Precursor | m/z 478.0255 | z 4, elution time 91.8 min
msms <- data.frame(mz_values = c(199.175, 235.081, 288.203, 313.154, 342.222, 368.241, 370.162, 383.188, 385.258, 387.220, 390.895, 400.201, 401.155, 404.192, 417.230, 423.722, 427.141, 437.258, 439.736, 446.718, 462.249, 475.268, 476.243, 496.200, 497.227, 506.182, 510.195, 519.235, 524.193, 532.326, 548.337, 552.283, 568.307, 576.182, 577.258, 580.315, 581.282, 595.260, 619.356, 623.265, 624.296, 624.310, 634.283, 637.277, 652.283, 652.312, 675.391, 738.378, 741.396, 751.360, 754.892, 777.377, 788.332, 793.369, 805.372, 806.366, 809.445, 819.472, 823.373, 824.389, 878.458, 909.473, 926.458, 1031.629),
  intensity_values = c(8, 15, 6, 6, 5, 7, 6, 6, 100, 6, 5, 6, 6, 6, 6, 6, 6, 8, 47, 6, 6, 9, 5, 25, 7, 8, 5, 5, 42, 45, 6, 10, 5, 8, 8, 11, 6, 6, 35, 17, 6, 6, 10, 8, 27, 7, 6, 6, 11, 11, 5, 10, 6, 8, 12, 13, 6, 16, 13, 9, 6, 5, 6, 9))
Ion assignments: 288.203 is y2, 385.258 is y3, 532.326 is y4, 619.356 is y5, 819.472 is y7, 1031.629 is y9, 741.396 is b6, 878.458 is b7, 439.736 is b7++, 580.315 is b10-H2O++, 400.201 is internal KPC(pam), 427.141 is internal C(pam)N(deam)H, 524.193 is internal PC(pam)N(deam)H, 623.265 is internal PC(pam)N(deam)HV
Proposed sequence: IIKPC(pam)N(deam)HVLSLSFPIR, 80%
Precursor neutral mass: 1908.073 Da

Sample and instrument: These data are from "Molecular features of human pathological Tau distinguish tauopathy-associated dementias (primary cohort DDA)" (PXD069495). organism=Homo sapiens. Experimental condition: material: cerebral cortex; clinical group: chronic traumatic encephalopathy; extract: sarkosyl-insoluble fraction. Cleavage enzyme: trypsin. The spectra were recorded on timsTOF Pro.